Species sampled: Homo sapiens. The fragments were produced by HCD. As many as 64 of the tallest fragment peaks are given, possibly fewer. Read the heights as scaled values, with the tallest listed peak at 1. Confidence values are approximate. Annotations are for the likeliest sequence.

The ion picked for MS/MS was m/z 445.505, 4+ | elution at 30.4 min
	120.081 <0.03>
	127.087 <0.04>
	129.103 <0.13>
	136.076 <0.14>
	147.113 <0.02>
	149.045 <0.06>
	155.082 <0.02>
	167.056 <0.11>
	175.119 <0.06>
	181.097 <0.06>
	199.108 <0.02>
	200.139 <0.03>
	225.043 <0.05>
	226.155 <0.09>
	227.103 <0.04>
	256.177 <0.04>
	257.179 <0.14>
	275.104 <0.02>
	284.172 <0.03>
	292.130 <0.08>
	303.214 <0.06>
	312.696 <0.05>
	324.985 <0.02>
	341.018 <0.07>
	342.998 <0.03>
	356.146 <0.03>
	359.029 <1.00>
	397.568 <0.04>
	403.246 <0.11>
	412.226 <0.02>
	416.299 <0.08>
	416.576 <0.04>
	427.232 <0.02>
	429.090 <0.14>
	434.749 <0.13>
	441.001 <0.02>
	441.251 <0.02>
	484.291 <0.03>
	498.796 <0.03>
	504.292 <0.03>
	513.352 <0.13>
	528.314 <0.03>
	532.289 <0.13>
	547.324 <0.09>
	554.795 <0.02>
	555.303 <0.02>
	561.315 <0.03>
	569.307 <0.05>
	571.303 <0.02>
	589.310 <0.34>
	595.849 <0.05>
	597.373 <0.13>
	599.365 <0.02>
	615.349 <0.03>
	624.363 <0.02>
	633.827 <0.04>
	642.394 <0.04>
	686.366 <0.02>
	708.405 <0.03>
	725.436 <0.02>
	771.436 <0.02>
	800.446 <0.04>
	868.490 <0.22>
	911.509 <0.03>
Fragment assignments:
m/z 175.119: y1 +R
m/z 303.214: y2 +K
m/z 416.299: y3 +L
m/z 513.352: y4 +P
m/z 257.179: y4^2
m/z 642.394: y5 +E
m/z 771.436: y6 +E
m/z 868.490: y7 +P
m/z 434.749: y7^2
m/z 498.796: y8^2 +K
m/z 547.324: y9^2 +P
m/z 595.849: y10^2 +P
m/z 397.568: y10^3
m/z 624.363: y11^2 +G
m/z 416.576: y11^3
m/z 256.177: b2 +RV
m/z 403.246: b3 +F
m/z 532.289: b4 +E
m/z 589.310: b5 +G
m/z 686.366: b6 +P
m/z 911.509: b8 +PK
m/z 569.307: b10^2 +PE
m/z 633.827: b11^2 +E
m/z 200.139: y3-17^2
m/z 312.696: y5-18^2
m/z 615.349: y11-18^2
m/z 571.303: b5-18
m/z 504.292: a4
m/z 561.315: a5
m/z 441.001: precursor-18^4
m/z 441.251: precursor-17^4
m/z 127.087: int. GP-28
m/z 155.082: int. GP
m/z 199.108: int. PE-28
m/z 226.155: int. PK
m/z 227.103: int. PE
m/z 356.146: int. PEE
m/z 120.081: F immonium
ID: RVFEGPPKPEEPLKR
ID confidence: confident
Could also be: none in contention
Calculated mass: 1777.9839 Da; Observed mass: 1777.991 Da